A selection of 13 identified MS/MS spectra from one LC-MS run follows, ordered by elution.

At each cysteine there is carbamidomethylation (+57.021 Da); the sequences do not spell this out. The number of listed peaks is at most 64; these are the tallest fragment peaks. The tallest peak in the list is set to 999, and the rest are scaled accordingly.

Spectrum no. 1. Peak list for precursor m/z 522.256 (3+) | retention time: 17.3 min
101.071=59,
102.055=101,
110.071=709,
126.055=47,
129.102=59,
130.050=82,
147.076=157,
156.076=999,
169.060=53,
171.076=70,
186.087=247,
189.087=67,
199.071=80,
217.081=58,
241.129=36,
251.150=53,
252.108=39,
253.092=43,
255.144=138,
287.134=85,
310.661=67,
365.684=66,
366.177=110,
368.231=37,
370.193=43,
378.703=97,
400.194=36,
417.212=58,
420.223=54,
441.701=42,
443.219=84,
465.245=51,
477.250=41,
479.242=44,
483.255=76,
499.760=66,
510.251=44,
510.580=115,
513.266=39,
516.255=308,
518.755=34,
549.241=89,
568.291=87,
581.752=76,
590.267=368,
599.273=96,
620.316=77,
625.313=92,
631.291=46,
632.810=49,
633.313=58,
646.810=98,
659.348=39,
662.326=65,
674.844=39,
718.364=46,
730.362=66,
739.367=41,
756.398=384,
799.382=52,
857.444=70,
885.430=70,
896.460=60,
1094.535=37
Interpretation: ESVNHIHQHDIVH
Estimated confidence: 0.99
Formula: C67H101N23O21
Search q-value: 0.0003
Measured neutral mass: 1563.746 Da
Fragment annotation:
101.071	Imm-Q
102.055	a1
110.071	Imm-H
156.076	y1
189.087	a2
199.071	b2-H2O
217.081	b2
251.150	int. HI
252.108	int. NH
253.092	int. HD
255.144	y2
310.661	y5++
365.684	y6-H2O++
366.177	y6-NH3++
368.231	y3
400.194	b7-H2O++
417.212	y10+++
443.219	y7++
465.245	y4-H2O
479.242	y12+++
483.255	y4
499.760	y8++
516.255	parent-H2O+++
549.241	b5-H2O
568.291	y9++
590.267	b10-H2O++
599.273	b10++
620.316	y5
625.313	y10++
646.810	b11-H2O++
662.326	b6-H2O
674.844	y11++
718.364	y12++
730.362	y6-H2O
799.382	b7-H2O
885.430	y7

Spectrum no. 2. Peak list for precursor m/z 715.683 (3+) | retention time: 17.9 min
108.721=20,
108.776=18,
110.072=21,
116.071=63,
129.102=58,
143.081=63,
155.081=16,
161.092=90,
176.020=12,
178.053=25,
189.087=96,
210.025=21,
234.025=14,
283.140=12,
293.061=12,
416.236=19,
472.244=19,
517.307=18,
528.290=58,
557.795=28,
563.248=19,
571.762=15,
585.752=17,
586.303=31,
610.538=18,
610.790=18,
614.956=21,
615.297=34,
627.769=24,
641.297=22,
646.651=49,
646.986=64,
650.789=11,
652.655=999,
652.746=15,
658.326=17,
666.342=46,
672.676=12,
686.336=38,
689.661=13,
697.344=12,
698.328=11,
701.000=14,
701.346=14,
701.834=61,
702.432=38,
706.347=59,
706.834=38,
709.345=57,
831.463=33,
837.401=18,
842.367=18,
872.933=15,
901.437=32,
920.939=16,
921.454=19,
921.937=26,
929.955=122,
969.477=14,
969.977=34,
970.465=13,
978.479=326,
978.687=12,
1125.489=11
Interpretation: STPGGASRDGSGPGEEGKQRTL isolated at M+1
Estimated confidence: 0.99
Formula: C85H142N30O35
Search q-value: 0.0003
Measured neutral mass: 2144.027 Da (M+1 peak)
Fragment annotation:
161.092	a2
189.087	b2
283.140	int. PGGA
416.236	y7++
472.244	y8-NH3++
517.307	y4
557.795	y10++
586.303	y11++
652.655	y20+++
658.326	y13++
686.336	y21+++
702.432	y6
706.834	y14-H2O++
709.345	parent-H2O+++
831.463	y7
837.401	y16++
872.933	y17++
901.437	y18++
920.939	y19-H2O++
929.955	y19++
969.477	y20-H2O++
969.977	y20-NH3++
978.479	y20++

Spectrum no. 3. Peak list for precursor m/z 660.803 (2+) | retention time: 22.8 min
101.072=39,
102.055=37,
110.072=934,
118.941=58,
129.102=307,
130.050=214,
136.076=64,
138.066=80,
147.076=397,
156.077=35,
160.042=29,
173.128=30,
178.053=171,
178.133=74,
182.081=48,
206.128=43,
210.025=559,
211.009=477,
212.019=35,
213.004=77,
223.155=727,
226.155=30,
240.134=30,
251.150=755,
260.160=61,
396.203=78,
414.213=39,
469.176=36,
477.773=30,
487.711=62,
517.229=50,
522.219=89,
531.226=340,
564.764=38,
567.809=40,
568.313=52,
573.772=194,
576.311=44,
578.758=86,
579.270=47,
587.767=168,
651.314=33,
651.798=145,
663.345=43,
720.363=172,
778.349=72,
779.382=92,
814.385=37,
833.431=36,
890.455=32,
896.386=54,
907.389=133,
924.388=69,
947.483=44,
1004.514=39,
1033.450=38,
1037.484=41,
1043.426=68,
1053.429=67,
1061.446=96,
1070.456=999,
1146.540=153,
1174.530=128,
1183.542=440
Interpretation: HLYERDCSIQ
Estimated confidence: 0.99
Formula: C55H85N17O19S
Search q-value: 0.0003
Measured neutral mass: 1319.591 Da
Fragment annotation:
101.072	Imm-Q
102.055	Imm-E
110.072	Imm-H
130.050	y1-NH3
136.076	Imm-Y
147.076	y1
223.155	a2
251.150	b2
260.160	y2
396.203	b3-H2O
414.213	b3
487.711	b7++
522.219	b8-H2O++
531.226	b8++
578.758	b9-H2O++
587.767	b9++
651.798	parent-H2O++
778.349	y6
814.385	b6
907.389	y7
1033.450	a8
1043.426	b8-H2O
1053.429	y8-NH3
1061.446	b8
1070.456	y8
1146.540	a9
1174.530	b9
1183.542	y9

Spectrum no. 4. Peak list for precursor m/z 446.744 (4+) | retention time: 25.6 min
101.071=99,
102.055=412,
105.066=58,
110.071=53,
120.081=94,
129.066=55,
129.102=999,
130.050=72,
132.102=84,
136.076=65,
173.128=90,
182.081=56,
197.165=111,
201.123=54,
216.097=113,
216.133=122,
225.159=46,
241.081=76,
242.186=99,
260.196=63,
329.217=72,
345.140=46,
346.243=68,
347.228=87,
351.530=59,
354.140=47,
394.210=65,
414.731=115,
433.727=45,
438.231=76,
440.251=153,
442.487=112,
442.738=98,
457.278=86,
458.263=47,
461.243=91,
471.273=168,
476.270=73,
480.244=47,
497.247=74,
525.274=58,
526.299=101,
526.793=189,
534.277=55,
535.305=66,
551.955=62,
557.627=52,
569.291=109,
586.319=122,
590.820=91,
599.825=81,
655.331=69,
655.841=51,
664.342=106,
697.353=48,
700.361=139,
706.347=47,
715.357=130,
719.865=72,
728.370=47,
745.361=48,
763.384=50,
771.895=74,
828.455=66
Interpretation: KLSQEEQLKSHESKL
Estimated confidence: 0.99
Formula: C76H130N22O27
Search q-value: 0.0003
Measured neutral mass: 1782.947 Da
Fragment annotation:
101.071	Imm-Q
102.055	Imm-E
110.071	Imm-H
132.102	y1
173.128	int. LS-CO
201.123	int. LS
216.097	int. SQ
216.133	int. KS
225.159	b2-NH3
242.186	b2
260.196	y2
329.217	b3
345.140	int. SQE
347.228	y3
354.140	int. SHE
414.731	y7++
440.251	b4-NH3
442.487	parent-NH3++++
442.738	parent-NH3++++ isotope
457.278	b4
458.263	y4-H2O
471.273	y8++
476.270	y4
526.299	y9-H2O++
526.793	y9-NH3++
535.305	y9++
569.291	b5-NH3
586.319	b5
590.820	y10-H2O++
599.825	y10++
664.342	y11++
697.353	b6-H2O
700.361	y6
715.357	b6
719.865	y12-NH3++
728.370	y12++
771.895	y13++
828.455	y7

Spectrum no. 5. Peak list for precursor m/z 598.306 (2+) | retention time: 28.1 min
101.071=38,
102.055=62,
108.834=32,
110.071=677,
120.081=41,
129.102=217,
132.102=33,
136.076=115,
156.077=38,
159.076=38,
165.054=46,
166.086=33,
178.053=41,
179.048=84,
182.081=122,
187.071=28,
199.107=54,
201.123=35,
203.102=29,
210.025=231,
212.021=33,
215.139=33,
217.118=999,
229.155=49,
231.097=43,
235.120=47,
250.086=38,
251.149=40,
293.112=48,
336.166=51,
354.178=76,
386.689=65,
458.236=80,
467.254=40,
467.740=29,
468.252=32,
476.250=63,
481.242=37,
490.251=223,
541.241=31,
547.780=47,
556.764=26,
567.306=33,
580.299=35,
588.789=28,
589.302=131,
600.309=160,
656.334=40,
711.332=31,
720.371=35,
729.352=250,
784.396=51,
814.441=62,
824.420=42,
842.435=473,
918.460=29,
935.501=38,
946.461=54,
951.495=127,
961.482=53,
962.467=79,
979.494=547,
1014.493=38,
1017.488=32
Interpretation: QRSLDEIHPT
Estimated confidence: 0.99
Formula: C50H82N16O18
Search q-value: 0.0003
Measured neutral mass: 1194.597 Da
Fragment annotation:
101.071	a1
102.055	y1-H2O
110.071	Imm-H
199.107	y2-H2O
201.123	int. SL
217.118	y2
235.120	int. HP
251.149	int. IH
336.166	y3-H2O
354.178	y3
468.252	b4-NH3
481.242	b8-H2O++
490.251	b8++
589.302	parent-H2O++
600.309	b5
711.332	y6
729.352	b6
814.441	a7
824.420	y7
842.435	b7
951.495	a8
961.482	b8-H2O
962.467	b8-NH3
979.494	b8

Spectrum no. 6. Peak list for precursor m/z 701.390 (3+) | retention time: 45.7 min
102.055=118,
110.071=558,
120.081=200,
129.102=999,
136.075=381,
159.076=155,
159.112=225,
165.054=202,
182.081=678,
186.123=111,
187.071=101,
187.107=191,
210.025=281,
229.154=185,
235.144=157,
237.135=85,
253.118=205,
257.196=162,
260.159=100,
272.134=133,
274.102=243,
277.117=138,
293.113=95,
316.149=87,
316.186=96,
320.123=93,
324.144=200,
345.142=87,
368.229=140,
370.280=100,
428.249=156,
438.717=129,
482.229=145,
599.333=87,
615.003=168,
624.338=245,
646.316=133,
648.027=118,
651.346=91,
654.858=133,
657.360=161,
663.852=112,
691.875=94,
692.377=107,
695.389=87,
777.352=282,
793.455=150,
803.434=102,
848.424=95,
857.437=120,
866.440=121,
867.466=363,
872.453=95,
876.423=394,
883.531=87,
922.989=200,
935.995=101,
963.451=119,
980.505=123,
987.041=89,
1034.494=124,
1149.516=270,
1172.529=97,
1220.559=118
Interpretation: KKIVDEAVKHCPTVQHVL isolated at M+1
Estimated confidence: 0.90
Formula: C93H157N27O26S
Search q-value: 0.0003
Measured neutral mass: 2101.148 Da (M+1 peak)
Fragment annotation:
102.055	Imm-E
110.071	Imm-H
129.102	b2++
257.196	b2
368.229	y3
370.280	b3
428.249	int. EAVK
654.858	b11++
695.389	parent-NH3+++
793.455	y7
803.434	b14++
857.437	y15-H2O++
866.440	y15++
867.466	b15++
883.531	b8
922.989	y16++
935.995	b16++
987.041	y17++

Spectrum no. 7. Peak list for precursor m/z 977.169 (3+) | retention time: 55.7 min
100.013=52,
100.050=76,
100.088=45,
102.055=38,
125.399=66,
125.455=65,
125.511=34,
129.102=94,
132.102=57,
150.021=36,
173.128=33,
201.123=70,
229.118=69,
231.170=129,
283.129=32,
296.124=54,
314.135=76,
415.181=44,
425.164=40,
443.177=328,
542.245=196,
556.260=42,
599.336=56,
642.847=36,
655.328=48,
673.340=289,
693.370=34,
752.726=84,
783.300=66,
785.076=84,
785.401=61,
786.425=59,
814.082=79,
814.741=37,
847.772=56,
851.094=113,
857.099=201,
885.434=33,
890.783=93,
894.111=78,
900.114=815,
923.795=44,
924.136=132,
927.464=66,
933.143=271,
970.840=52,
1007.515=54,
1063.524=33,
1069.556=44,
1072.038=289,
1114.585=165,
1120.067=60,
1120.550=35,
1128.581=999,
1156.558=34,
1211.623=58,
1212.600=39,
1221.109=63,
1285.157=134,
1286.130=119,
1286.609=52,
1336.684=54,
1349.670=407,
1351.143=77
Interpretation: KELGERQVEKSTSAQRDAELPSEEVL isolated at M+1
Estimated confidence: 0.90
Formula: C122H206N36O47
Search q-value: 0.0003
Measured neutral mass: 2928.485 Da (M+1 peak)
Fragment annotation:
102.055	Imm-E
132.102	y1
231.170	y2
296.124	int. PSE-H2O
314.135	int. PSE
443.177	int. PSEE
542.245	int. PSEEV
599.336	b10++
642.847	b11++
655.328	y6-H2O
673.340	y6
693.370	b12++
786.425	y7
970.840	parent-H2O+++
1007.515	b18++
1063.524	b19-NH3++
1069.556	b9
1072.038	b19++
1120.067	b20-NH3++
1128.581	b20++
1211.623	b22-H2O++
1285.157	b23++
1349.670	b24++

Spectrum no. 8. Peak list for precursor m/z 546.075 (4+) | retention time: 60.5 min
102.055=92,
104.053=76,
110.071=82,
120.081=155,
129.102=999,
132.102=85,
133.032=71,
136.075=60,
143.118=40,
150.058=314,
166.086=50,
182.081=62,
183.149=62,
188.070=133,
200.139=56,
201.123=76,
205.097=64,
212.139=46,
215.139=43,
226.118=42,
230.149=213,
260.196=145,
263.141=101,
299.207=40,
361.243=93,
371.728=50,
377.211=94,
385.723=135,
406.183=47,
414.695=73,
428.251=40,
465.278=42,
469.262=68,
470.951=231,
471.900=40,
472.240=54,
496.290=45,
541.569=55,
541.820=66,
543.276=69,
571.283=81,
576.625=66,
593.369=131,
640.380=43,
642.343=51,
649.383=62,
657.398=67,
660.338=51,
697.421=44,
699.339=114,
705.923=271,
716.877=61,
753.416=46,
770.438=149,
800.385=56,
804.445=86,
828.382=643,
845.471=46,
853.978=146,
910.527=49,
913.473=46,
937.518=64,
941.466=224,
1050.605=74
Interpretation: KVAKEVDPQGQRTIGVITKL isolated at M+1
Estimated confidence: 0.90
Formula: C96H170N28O29
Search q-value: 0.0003
Measured neutral mass: 2180.271 Da (M+1 peak)
Fragment annotation:
102.055	Imm-E
132.102	y1
260.196	y2
299.207	b3
361.243	y3
377.211	b7-NH3++
385.723	b7++
428.251	int. VAKE
470.951	y13+++
472.240	int. KEVD
541.569	parent-NH3++++
541.820	parent-NH3++++ isotope
593.369	y11++
657.398	y12++
705.923	y13++
753.416	b7-NH3
770.438	b7
804.445	b15++
845.471	b16-NH3++
853.978	b16++
910.527	b17++

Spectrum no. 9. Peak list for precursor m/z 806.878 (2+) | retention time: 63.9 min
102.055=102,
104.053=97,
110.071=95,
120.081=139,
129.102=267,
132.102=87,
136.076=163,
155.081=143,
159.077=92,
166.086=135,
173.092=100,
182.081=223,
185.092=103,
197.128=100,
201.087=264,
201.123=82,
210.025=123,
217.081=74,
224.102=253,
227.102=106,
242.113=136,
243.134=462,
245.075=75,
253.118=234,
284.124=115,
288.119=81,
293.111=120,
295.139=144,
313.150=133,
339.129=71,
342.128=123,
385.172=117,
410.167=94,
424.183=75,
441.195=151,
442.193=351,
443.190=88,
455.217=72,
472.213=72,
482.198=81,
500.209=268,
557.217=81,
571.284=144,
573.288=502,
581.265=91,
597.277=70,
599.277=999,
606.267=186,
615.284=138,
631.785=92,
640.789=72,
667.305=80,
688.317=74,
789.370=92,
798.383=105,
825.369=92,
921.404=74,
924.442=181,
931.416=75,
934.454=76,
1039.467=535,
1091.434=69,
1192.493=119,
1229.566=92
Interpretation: SSTSHVPEVDPGSAEL isolated at M+1
Estimated confidence: 0.99
Formula: C67H106N18O28
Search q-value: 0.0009
Measured neutral mass: 1611.741 Da (M+1 peak)
Fragment annotation:
102.055	Imm-E
110.071	Imm-H
132.102	y1
224.102	int. PGS-H2O
242.113	int. PGS
243.134	y2-H2O
288.119	int. SAE
313.150	int. PGSA
441.195	int. PEVD
442.193	int. PGSAE
472.213	a5
482.198	b5-H2O
500.209	b5
571.284	a6
573.288	y6
581.265	b6-H2O
597.277	b12++
599.277	b6
631.785	b13-H2O++
640.789	b13++
667.305	b14-H2O++
688.317	y7
825.369	b8
924.442	b9
1039.467	b10

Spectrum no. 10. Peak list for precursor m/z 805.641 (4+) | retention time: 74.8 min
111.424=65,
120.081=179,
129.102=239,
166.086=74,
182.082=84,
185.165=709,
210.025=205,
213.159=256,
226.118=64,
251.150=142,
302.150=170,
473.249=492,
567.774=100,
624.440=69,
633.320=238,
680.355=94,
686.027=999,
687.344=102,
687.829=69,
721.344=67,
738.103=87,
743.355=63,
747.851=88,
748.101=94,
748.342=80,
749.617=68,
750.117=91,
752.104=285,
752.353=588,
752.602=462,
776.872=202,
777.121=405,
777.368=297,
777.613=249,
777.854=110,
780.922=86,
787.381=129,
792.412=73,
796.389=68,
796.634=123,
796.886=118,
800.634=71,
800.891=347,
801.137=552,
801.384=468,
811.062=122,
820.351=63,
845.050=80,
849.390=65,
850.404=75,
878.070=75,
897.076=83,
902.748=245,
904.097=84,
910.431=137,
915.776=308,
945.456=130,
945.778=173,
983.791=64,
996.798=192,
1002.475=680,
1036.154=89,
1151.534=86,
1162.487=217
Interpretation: LVGNKCDMEDERVVSSERGRQLADHLGF isolated at M+2
Estimated confidence: 0.85
Formula: C133H217N43O46S2
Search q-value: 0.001
Measured neutral mass: 3218.535 Da (M+2 peak)
Fragment annotation:
120.081	Imm-F
166.086	y1
185.165	a2
213.159	b2
251.150	int. HL
473.249	y4
686.027	y18+++
721.344	b19+++
752.104	y26++++
752.353	y26++++ isotope
752.602	y26++++ 2nd isotope
776.872	y27++++
777.121	y27++++ isotope
777.368	y27++++ 2nd isotope
777.613	y27++++ 3rd isotope
787.381	b7
800.634	parent-H2O++++
800.891	parent-NH3++++
801.137	parent-NH3++++ isotope
801.384	parent-NH3++++ 2nd isotope
811.062	y21+++
849.390	y22+++
902.748	y23+++
910.431	b16++
915.776	b24+++
945.456	y24+++
1002.475	y26+++
1162.487	b10

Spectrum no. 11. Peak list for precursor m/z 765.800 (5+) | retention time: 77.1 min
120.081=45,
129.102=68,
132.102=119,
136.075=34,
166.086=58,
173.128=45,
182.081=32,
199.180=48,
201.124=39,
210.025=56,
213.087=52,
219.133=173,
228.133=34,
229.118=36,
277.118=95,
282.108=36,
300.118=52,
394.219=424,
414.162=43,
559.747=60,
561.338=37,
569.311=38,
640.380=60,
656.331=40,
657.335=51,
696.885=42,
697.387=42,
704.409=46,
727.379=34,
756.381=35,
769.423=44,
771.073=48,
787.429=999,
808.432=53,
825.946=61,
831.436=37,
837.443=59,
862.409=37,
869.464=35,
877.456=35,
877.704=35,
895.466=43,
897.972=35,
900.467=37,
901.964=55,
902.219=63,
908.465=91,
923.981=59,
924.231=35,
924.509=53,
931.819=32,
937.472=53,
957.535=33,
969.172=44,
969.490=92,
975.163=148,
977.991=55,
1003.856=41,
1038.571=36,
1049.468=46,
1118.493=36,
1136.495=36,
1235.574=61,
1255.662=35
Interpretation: IIGRGGEQINKIQQDSGCKVQISPDSGGLPERSVSL isolated at M+2
Estimated confidence: 0.90
Formula: C160H272N50O56S
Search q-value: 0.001
Measured neutral mass: 3823.964 Da (M+2 peak)
Fragment annotation:
132.102	y1
199.180	a2
201.124	y2-H2O
213.087	int. PD
219.133	y2
228.133	int. IN
282.108	int. SPD-H2O
300.118	int. SPD
394.219	y7++
414.162	int. PDSGG
561.338	y5
640.380	b12++
656.331	int. PERSVS
657.335	y13++
704.409	b13++
769.423	y7-H2O
787.429	y7
808.432	b22+++
825.946	b15++
837.443	b23+++
869.464	b16++
897.972	b17++
957.535	y9
969.490	b18-NH3++
975.163	b28+++
977.991	b18++
1038.571	b10
1255.662	b23++

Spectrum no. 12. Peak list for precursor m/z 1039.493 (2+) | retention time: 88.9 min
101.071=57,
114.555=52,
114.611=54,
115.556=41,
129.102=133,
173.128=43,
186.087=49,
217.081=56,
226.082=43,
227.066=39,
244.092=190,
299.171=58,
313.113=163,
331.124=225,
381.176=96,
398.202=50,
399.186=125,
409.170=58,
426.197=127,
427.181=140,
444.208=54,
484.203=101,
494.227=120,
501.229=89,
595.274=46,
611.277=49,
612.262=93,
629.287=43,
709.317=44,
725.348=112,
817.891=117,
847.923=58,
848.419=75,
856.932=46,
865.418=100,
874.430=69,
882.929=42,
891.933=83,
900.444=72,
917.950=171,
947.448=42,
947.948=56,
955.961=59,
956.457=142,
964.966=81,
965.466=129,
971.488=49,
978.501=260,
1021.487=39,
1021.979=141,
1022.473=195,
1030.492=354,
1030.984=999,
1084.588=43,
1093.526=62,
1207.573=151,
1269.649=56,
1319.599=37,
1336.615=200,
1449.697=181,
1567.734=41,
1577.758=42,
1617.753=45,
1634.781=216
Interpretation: QDSIGQLENDLRNTKSEM
Estimated confidence: 0.99
Formula: C83H140N26O34S
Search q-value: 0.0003
Measured neutral mass: 2076.971 Da
Fragment annotation:
101.071	a1
186.087	int. GQ
217.081	int. SE
226.082	b2-H2O
227.066	b2-NH3
244.092	b2
299.171	int. IGQ
313.113	b3-H2O
331.124	b3
426.197	b4-H2O
427.181	b4-NH3
444.208	b4
484.203	b5-NH3
494.227	y4
501.229	b5
595.274	y5
611.277	b6-H2O
612.262	b6-NH3
629.287	b6
709.317	y6
725.348	y12++
817.891	y14++
847.923	b15-H2O++
848.419	b15-NH3++
856.932	b15++
865.418	y7
874.430	y15++
891.933	b16-NH3++
900.444	b16++
917.950	y16++
955.961	b17-H2O++
956.457	b17-NH3++
964.966	b17++
965.466	b17++ isotope
978.501	y8
1030.492	parent-H2O++
1030.984	parent-NH3++
1093.526	y9
1207.573	y10
1336.615	y11
1449.697	y12
1567.734	b14-NH3
1577.758	y13
1617.753	y14-NH3
1634.781	y14

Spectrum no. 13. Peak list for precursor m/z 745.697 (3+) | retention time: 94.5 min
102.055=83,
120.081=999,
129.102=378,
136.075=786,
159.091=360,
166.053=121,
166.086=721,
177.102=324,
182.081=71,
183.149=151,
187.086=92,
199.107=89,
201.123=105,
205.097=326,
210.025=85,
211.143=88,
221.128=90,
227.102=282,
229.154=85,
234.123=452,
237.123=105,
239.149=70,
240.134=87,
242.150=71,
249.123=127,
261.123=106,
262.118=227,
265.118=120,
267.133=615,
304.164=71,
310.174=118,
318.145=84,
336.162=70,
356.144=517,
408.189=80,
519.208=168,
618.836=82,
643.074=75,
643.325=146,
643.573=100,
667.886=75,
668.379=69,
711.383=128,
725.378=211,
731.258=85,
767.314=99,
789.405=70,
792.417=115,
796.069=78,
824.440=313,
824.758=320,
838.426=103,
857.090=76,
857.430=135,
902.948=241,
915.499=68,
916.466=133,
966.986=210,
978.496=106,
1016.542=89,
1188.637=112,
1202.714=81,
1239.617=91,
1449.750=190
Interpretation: NFGQKEKPYFPIPEEYTF isolated at M+1
Estimated confidence: 0.90
Formula: C108H148N22O30
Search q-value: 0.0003
Measured neutral mass: 2234.069 Da (M+1 peak)
Fragment annotation:
102.055	Imm-E
120.081	Imm-F
136.075	Imm-Y
166.086	y1
177.102	int. FG-CO
183.149	int. PI-CO
199.107	int. PE-CO
205.097	int. FG
211.143	int. PI
227.102	int. PE
234.123	a2
237.123	int. YT-CO
249.123	y2-H2O
261.123	int. PY
262.118	b2
265.118	int. YT
267.133	y2
356.144	int. PEE
408.189	int. PYF
519.208	int. PEEY
725.378	b12++
838.426	b14++
902.948	b15++
1239.617	b10
1449.750	b12

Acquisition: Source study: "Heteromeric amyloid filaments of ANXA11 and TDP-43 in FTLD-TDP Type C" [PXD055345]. The sample was sourced from Homo sapiens. Sarkosyl-insoluble filaments were extracted from cortex of individuals with FTLD-TDP Type C and analysed by chymotryptic peptide mass spectrometry. The aim was to identify the proteins that make up the filaments, including ANXA11 together with TDP-43. Runs are STAGE-tip peptide fractions from two individuals. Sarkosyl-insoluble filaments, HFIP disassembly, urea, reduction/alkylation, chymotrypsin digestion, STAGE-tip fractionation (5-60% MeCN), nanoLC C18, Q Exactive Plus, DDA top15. Conditions of this sample: material: prefrontal cortex, sarkosyl-insoluble filament extract; clinical group: FTLD-TDP type C; extract: sarkosyl-insoluble, chymotrypsin digest; fraction: 1. Enzymatic digestion was performed using chymotrypsin. Spectra were acquired by HCD fragmentation; the instrument was Q Exactive Plus.